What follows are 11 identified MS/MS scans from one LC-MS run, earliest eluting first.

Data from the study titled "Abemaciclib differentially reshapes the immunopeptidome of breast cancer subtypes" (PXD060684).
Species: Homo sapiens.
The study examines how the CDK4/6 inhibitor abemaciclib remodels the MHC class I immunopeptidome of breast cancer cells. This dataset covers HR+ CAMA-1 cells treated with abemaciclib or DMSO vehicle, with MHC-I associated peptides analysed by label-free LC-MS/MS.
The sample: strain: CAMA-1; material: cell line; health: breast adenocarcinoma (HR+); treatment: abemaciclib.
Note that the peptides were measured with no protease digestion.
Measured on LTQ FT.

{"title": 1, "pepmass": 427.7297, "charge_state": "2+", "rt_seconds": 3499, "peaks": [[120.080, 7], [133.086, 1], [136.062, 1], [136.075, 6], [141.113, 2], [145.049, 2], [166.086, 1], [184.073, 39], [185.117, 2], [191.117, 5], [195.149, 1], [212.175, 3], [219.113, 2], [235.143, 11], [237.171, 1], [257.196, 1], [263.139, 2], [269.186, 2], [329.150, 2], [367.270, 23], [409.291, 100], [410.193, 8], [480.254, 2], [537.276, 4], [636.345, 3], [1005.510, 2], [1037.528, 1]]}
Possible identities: {"FAVGPGHGI": "90%"}
Peaks accounted for: 120.080 -> Imm-F, 191.117 -> a2, 219.113 -> b2, 480.254 -> y5, 537.276 -> y6, 636.345 -> y7

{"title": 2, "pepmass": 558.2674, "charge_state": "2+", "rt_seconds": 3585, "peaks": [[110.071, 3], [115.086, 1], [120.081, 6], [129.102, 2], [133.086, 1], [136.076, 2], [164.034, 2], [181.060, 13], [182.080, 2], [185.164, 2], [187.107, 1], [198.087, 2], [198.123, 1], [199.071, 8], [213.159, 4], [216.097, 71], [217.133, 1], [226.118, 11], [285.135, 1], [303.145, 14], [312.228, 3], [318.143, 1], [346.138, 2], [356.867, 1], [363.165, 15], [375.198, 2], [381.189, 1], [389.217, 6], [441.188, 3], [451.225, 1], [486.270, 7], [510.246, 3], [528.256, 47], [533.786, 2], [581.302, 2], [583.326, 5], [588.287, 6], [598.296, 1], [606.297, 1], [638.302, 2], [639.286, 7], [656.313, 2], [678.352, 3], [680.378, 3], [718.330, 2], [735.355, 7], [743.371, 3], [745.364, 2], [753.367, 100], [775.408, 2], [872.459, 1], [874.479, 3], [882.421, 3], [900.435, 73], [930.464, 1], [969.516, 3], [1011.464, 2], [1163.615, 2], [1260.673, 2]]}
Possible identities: {"SQFPQPQHF": "99%"}
Peaks accounted for: 110.071 -> Imm-H, 120.081 -> Imm-F, 198.087 -> b2-18, 198.123 -> int PQ-28, 199.071 -> b2-17, 216.097 -> b2, 226.118 -> int PQ, 285.135 -> y2-18, 303.145 -> y2, 346.138 -> b3-17, 363.165 -> b3, 510.246 -> y4-18, 528.256 -> y4, 588.287 -> int PQPQH, 639.286 -> y5-17, 656.313 -> y5, 753.367 -> y6, 900.435 -> y7, 1011.464 -> y8-17

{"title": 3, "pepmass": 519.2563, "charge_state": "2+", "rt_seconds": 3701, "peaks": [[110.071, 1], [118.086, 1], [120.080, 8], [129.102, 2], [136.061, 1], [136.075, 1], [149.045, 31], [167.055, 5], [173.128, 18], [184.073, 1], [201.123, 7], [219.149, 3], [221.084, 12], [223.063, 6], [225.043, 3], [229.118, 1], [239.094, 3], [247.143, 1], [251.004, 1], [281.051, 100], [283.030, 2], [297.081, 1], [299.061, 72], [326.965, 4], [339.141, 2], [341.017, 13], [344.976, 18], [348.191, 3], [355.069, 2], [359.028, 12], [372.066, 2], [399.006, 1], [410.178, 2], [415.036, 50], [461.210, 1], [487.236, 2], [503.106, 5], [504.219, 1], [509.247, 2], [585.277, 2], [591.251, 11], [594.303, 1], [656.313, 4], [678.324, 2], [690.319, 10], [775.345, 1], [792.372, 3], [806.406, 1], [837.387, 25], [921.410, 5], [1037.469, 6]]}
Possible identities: {"SLFVSNHAY": "99%"}
Peaks accounted for: 110.071 -> Imm-H, 120.080 -> Imm-F, 136.075 -> Imm-Y, 173.128 -> a2, 201.123 -> b2, 348.191 -> b3, 504.219 -> y4, 591.251 -> y5, 690.319 -> y6, 837.387 -> y7

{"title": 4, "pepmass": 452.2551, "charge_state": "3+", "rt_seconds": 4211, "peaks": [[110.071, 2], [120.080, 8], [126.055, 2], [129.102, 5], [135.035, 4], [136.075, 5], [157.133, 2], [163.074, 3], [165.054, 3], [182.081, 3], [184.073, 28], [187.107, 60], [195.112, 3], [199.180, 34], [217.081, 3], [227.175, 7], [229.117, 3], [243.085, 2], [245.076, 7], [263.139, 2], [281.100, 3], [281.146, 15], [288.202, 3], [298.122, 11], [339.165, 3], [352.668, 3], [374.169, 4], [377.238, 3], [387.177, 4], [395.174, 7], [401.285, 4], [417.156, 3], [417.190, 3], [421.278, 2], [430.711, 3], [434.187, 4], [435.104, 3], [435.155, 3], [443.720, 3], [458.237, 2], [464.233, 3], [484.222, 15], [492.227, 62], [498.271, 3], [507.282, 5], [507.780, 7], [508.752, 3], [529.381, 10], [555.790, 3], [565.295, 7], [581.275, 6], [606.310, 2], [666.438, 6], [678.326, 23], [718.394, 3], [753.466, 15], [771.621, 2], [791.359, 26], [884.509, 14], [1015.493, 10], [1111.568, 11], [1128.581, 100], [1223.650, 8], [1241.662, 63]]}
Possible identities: {"ILDEMSHKLRL": "99%"}
Peaks accounted for: 110.071 -> Imm-H, 199.180 -> a2, 217.081 -> int DE-28, 227.175 -> b2, 229.117 -> int LD, 245.076 -> int DE, 288.202 -> y2, 377.238 -> y6^2+, 401.285 -> y3, 498.271 -> y8-18^2+, 507.282 -> y8^2+, 529.381 -> y4, 555.790 -> y9-18^2+, 666.438 -> y5, 753.466 -> y6, 884.509 -> y7, 1128.581 -> y9, 1223.650 -> b10, 1241.662 -> y10
Probably co-isolated: LLPPPPCPA/2 at m/z 452.75, with 187.107 -> y2, 421.278 -> b4, 484.222 -> y5, 581.275 -> y6, 678.326 -> y7, 718.394 -> b7

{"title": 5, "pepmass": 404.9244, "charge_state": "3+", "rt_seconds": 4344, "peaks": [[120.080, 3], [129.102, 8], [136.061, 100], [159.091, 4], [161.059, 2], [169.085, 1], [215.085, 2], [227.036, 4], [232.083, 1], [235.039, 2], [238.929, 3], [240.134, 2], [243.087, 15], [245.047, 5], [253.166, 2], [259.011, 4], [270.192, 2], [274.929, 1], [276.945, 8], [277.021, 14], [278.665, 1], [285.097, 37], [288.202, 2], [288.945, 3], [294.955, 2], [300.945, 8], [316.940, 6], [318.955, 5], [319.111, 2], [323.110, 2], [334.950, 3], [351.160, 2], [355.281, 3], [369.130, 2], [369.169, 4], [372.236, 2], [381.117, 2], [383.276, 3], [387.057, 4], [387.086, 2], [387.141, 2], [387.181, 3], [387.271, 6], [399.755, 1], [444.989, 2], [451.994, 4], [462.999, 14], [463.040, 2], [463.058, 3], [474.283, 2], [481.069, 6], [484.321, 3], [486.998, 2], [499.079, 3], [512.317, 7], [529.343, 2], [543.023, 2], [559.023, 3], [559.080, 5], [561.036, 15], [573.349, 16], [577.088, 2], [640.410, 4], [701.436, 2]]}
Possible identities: {"RLLEKWIRV": "90%"}
Peaks accounted for: 159.091 -> Imm-W, 253.166 -> b2-17, 270.192 -> b2, 278.665 -> y4-17^2+, 355.281 -> a3, 383.276 -> b3, 387.271 -> y3, 484.321 -> a4, 512.317 -> b4, 573.349 -> y4, 640.410 -> b5, 701.436 -> y5

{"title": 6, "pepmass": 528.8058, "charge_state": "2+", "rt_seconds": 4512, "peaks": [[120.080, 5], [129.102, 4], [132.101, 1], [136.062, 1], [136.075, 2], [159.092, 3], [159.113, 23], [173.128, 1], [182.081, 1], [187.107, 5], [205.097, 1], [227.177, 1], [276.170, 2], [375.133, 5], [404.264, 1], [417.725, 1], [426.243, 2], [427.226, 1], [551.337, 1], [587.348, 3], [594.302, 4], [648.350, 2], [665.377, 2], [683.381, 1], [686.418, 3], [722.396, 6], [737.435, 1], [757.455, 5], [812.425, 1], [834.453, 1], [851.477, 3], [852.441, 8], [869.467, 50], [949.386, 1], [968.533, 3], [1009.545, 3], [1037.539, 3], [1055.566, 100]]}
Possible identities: {"GELAVGREIL": "90%"}
Peaks accounted for: 132.101 -> y1, 227.177 -> y2-18, 587.348 -> y5, 665.377 -> b7-18, 683.381 -> b7, 686.418 -> y6, 757.455 -> y7, 812.425 -> b8

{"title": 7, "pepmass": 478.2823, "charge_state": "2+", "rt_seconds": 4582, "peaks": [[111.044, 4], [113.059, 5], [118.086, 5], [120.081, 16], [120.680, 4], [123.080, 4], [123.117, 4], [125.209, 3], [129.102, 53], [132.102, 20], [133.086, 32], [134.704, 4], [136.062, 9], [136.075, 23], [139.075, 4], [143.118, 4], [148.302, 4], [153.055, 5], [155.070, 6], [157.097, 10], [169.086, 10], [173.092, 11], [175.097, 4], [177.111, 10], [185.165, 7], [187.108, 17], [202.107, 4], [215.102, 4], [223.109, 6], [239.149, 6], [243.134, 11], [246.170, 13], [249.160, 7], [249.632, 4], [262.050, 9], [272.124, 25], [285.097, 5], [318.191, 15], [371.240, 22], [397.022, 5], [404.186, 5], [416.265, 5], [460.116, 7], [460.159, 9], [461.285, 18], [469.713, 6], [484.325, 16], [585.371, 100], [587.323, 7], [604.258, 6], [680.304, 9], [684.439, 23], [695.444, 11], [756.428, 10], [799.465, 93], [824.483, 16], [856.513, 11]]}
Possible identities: {"GVDVTLPRV": "99%"}
Peaks accounted for: 118.086 -> y1, 129.102 -> a2, 157.097 -> b2, 187.108 -> int VD-28, 215.102 -> int VD, 272.124 -> b3, 371.240 -> y3, 484.325 -> y4, 585.371 -> y5, 684.439 -> y6, 799.465 -> y7

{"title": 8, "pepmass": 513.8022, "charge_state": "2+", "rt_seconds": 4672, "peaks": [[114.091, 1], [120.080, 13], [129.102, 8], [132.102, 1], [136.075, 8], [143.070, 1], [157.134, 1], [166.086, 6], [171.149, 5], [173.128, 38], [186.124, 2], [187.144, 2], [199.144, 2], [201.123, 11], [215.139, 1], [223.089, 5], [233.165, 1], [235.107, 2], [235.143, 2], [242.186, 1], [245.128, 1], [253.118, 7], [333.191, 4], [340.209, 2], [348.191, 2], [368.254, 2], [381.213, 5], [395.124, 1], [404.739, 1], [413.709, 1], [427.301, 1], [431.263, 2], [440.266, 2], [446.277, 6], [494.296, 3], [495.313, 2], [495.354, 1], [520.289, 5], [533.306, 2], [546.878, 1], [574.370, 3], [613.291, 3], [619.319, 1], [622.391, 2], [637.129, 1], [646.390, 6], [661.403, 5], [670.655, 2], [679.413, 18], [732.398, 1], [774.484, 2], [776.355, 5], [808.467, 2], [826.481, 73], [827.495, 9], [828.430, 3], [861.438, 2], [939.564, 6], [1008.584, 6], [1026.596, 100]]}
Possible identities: {"SLFGKIKSF": "99%"}
Peaks accounted for: 120.080 -> Imm-F, 166.086 -> y1, 173.128 -> a2, 186.124 -> int GK, 201.123 -> b2, 235.107 -> y2-18, 242.186 -> int KI, 253.118 -> y2, 333.191 -> int FGK, 340.209 -> y6^2+, 348.191 -> b3, 381.213 -> y3, 404.739 -> y7-18^2+, 427.301 -> int GKIK, 431.263 -> b8^2+, 446.277 -> int LFGK, 494.296 -> y4, 533.306 -> b5, 622.391 -> y5, 646.390 -> b6, 661.403 -> y6-18, 679.413 -> y6, 774.484 -> b7, 808.467 -> y7-18, 826.481 -> y7, 939.564 -> y8, 1026.596 -> parent

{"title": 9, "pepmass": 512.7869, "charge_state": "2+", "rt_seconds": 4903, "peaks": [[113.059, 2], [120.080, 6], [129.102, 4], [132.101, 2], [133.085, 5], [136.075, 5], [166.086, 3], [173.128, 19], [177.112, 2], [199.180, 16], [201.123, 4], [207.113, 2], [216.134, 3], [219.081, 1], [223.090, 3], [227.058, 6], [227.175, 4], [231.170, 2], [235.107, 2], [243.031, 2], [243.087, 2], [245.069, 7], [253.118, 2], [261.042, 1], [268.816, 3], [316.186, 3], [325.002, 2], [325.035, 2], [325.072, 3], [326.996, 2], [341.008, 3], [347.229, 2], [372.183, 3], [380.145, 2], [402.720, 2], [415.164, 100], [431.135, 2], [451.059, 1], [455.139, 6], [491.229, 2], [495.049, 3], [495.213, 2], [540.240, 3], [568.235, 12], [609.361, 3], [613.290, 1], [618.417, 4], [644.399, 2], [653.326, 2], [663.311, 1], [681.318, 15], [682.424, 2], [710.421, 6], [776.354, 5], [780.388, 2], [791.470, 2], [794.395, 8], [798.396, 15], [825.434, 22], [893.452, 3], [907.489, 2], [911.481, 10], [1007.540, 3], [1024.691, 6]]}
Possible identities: {"ILDDSHLLV": "99%"}
Peaks accounted for: 199.180 -> a2, 227.175 -> b2, 231.170 -> y2, 653.326 -> a6, 663.311 -> b6-18, 681.318 -> b6, 780.388 -> y7-18, 794.395 -> b7, 798.396 -> y7, 907.489 -> b8, 911.481 -> y8

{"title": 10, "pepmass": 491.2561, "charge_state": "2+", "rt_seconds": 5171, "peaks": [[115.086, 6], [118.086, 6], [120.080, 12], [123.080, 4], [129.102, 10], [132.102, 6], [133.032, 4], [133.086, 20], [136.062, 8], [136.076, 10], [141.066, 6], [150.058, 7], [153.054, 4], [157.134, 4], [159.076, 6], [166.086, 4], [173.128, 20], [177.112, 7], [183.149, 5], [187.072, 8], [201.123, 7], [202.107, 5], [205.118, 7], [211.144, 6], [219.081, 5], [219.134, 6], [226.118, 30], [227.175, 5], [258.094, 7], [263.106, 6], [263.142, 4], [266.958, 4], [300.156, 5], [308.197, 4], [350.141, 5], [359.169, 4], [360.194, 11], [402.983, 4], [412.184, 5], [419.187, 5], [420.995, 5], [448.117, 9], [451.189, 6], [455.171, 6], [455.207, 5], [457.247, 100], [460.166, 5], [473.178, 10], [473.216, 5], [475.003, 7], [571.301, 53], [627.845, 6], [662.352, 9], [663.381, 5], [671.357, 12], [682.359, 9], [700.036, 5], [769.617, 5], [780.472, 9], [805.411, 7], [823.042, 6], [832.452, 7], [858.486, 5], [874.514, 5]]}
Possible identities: {"GEIPQPPLM": "99%"}
Peaks accounted for: 150.058 -> y1, 159.076 -> a2, 187.072 -> b2, 263.142 -> y2, 300.156 -> b3, 308.197 -> int PPL, 360.194 -> y3, 457.247 -> y4, 682.359 -> y6, 832.452 -> b8

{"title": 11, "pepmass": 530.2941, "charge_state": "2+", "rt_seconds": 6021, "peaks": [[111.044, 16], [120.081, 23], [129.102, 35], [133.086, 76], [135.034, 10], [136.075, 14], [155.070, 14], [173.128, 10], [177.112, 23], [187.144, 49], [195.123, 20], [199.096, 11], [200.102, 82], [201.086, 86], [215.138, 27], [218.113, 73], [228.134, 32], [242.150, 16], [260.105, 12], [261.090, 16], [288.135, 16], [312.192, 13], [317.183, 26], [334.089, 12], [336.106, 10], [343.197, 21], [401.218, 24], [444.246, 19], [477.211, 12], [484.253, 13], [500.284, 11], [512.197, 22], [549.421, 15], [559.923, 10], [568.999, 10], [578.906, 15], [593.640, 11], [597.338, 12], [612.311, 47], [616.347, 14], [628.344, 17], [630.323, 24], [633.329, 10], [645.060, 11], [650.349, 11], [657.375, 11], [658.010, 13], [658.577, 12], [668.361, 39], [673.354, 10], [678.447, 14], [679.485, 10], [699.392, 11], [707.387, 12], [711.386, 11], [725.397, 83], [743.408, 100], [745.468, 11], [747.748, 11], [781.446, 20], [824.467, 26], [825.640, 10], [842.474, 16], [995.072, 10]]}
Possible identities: {"TLQTWLVQA": "99%"}
Peaks accounted for: 187.144 -> a2, 200.102 -> y2-18, 201.086 -> y2-17, 215.138 -> b2, 218.113 -> y2, 228.134 -> int VQ, 242.150 -> int LQ, 288.135 -> int TW, 317.183 -> y3, 343.197 -> b3, 401.218 -> int TWL, 444.246 -> b4, 500.284 -> int TWLV, 612.311 -> b5-18, 616.347 -> y5, 630.323 -> b5, 725.397 -> b6-18, 743.408 -> b6, 824.467 -> b7-18, 842.474 -> b7